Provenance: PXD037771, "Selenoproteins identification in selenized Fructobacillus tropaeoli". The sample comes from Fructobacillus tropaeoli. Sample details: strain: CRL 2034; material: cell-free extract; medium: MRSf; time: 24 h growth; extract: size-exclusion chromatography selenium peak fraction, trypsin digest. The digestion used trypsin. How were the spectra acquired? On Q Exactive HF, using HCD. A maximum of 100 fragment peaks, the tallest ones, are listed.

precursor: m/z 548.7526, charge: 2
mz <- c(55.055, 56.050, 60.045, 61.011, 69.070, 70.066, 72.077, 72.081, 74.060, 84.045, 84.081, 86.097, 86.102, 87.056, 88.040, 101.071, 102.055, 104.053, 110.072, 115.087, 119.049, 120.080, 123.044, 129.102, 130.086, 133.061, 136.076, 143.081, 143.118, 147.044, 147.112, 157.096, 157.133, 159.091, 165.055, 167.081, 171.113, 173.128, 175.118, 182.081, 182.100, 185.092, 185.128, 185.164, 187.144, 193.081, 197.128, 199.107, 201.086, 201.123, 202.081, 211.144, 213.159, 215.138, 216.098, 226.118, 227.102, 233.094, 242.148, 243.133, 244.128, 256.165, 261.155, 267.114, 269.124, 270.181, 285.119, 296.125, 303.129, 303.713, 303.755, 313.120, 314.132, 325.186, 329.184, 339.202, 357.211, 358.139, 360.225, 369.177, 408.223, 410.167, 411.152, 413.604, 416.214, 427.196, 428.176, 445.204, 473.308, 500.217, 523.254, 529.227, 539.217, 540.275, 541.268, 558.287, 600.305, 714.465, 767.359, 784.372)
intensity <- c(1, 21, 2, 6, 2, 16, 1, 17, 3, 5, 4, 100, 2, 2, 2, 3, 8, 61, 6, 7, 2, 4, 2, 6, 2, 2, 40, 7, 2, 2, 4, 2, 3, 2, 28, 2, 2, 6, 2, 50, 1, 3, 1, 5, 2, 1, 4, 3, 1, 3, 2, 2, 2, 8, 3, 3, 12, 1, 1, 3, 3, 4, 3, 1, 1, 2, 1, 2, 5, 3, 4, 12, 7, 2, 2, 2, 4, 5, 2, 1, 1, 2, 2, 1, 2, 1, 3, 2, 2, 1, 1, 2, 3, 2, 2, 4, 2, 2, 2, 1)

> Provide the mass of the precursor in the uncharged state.
A neutral mass of 1095.491 Da follows from (m/z − 1.00728) × 2.

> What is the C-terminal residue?
Residue: tyrosine (Y).

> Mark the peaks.
  182.081 y1 +Y
  313.120 y2 +M
  539.217 y4 +PE
  143.081 b2 +AA
  256.165 b3 +I
  357.211 b4 +T
  558.287 b6 +NS
  784.372 b8 +PE
  339.202 b4-H2O
  540.275 b6-H2O
  541.268 b6-NH3
  767.359 b8-NH3
  115.087 a2
  157.096 internal-SP-CO
  157.133 internal-AI-CO
  167.081 internal-SP-H2O
  185.092 internal-SP
  185.128 internal-AI
  187.144 internal-IT-CO
  197.128 internal-IT-H2O
  199.107 internal-PE-CO
  202.081 internal-NS
  215.138 internal-IT
  216.098 internal-TN
  227.102 internal-PE
  285.119 internal-TNS-H2O
  296.125 internal-SPE-H2O
  303.129 internal-TNS
  314.132 internal-SPE
  416.214 internal-ITNS
  428.176 internal-NSPE
  60.045 S immonium
  70.066 P immonium
  74.060 T immonium
  84.045 E-H2O immonium
  86.097 L/I immonium
  87.056 N immonium
  102.055 E immonium
  104.053 M immonium
  136.076 Y immonium

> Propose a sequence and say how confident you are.
AAITNSPEMY [98%]

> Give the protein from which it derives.
Periplasmic component (OppA) (R53137_KAKDMLNK_01432, A0ABM9N0L3), residues 267 to 276 (not unique: other genes encoding it, 1).

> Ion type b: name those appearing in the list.
b2, b3, b4, b6 and b8.

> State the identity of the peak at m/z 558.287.
The ion at m/z 558.287 is b6, corresponding to the first 6 residues (AAITNS), charge 1+.

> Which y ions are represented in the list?
y1, y2 and y4.